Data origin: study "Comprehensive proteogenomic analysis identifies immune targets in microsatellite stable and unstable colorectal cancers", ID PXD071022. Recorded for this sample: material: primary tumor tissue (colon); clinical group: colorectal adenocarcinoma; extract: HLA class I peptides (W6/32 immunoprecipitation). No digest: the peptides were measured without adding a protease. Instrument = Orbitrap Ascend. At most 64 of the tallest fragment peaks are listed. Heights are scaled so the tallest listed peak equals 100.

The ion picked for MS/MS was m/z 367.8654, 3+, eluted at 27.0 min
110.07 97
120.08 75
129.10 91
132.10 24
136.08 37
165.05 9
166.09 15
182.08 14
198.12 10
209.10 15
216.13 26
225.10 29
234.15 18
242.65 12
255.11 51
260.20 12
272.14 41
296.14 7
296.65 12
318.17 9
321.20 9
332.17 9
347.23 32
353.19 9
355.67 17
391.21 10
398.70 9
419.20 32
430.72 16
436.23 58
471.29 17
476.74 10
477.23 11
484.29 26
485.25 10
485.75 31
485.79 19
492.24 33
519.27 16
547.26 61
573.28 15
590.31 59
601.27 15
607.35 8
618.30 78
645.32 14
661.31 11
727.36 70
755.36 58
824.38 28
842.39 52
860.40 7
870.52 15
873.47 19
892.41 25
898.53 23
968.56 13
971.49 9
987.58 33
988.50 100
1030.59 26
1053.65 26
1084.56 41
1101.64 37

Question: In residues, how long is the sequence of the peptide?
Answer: It has 9 residues.

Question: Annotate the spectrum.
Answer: 132.10 y1+, 260.20 y2+, 347.23 y3+, 484.29 y4+, 242.65 y4++, 272.14 b2+, 419.20 b3+, 547.26 b4+, 618.30 b5+, 755.36 b6+, 842.39 b7+, 485.75 b8++, 255.11 b2-NH3+, 601.27 b5-NH3+, 824.38 b7-H2O+, 476.74 b8-H2O++, 477.23 b8-NH3++, 391.21 a3+, 519.27 a4+, 590.31 a5+, 727.36 a6+, 198.12 SK-H2O internal, 209.10 AH internal, 216.13 SK internal, 225.10 HS internal, 296.14 AHS internal, 353.19 HSK internal, 110.07 immonium H, 120.08 immonium F

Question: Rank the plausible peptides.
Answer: DRFQAHSKL (very high)

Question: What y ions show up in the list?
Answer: y1, y2, y3 and y4.

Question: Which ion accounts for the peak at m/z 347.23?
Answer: Assignment for m/z 347.23: y3+, i.e. the last 3 residues (SKL), charge 1+.

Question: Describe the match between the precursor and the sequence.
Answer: Theoretical m/z 367.8648; mass error +1.5 ppm.

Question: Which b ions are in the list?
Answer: b2, b3, b4, b5, b6, b7 and b8.